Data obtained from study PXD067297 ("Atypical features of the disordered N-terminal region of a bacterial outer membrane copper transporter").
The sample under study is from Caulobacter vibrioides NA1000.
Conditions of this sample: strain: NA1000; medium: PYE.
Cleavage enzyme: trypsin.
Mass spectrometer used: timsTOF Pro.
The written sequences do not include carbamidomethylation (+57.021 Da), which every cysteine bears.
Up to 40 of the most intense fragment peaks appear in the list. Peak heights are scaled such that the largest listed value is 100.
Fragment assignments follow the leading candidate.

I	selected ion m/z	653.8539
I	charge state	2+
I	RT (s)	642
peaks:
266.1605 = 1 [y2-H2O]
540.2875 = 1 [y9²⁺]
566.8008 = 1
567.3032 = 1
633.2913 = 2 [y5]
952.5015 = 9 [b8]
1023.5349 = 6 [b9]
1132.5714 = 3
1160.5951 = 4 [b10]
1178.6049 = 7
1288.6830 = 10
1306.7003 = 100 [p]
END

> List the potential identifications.
  ARPLHVYDAHK 99%

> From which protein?
Phenylalanine--tRNA ligase beta subunit (pheT, Q9A9E5), residues 258 to 268.

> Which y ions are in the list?
y5 and y9.